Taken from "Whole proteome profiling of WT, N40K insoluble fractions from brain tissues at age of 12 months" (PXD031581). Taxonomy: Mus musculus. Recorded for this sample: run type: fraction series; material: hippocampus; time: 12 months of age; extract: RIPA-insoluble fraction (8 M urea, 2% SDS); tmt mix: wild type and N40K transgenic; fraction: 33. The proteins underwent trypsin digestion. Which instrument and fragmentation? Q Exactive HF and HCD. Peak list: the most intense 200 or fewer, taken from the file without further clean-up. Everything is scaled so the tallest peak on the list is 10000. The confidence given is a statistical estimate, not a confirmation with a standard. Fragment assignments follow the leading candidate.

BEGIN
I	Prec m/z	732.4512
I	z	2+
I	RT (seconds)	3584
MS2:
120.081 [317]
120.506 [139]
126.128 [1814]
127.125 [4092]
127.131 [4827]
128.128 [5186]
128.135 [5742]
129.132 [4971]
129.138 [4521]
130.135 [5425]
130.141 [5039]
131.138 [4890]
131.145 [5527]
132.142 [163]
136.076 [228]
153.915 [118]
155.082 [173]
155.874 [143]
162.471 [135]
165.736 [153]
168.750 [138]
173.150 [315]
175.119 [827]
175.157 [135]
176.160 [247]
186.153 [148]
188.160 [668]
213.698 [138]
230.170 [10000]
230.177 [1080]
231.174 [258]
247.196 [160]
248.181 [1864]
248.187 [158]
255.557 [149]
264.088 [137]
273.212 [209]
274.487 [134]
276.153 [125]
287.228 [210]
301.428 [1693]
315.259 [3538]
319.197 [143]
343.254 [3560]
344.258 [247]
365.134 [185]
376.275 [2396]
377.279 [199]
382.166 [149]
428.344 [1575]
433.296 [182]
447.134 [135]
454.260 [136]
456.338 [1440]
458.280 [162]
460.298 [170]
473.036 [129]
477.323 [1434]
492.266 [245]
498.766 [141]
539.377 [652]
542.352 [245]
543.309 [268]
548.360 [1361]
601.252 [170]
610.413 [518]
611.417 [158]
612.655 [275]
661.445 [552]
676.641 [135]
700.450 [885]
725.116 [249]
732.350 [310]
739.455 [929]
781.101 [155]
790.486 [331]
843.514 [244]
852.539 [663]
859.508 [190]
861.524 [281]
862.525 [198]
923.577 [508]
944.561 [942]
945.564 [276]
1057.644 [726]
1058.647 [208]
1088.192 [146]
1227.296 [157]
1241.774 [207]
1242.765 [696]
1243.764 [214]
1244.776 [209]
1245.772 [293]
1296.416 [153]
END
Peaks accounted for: 126.13 reporter; 127.13 reporter; 127.13 reporter; 128.13 reporter; 128.14 reporter; 129.13 reporter; 129.14 reporter; 130.14 reporter; 130.14 reporter; 131.14 reporter; 131.15 reporter; 132.14 reporter iso1; 230.17 intact tag; 231.17 intact tag iso1; 315.26 a1; 343.25 b1; 344.26 b1 iso1; 376.28 y1; 377.28 y1 iso1; 428.34 a2; 456.34 b2; 460.30 y2-NH3; 477.32 y2; 539.38 b3-CH4SO; 548.36 y3; 610.41 b4-CH4SO; 611.42 b4-CH4SO iso1; 661.45 y4; 700.45 p-CH4SO++; 739.46 b5-CH4SO; 790.49 y5; 843.51 y6-H2O; 852.54 b6-CH4SO; 861.52 y6; 862.53 y6 iso1; 923.58 b7-CH4SO; 944.56 y7-CH4SO; 945.56 y7-CH4SO iso1; 1057.64 y8-CH4SO; 1058.65 y8-CH4SO iso1
Possible peptides:
  [TMT6plex]-IIM[Oxidation]AELATK[TMT6plex], very high
Chemical formula: C60[13C]8H120N12[15N]2O18S | Monoisotopic mass: 1462.8835 Da | Share of listed intensity explained: 85% | Backbone bonds with an ion: 8 of 8 | Measured neutral mass: 1462.888 Da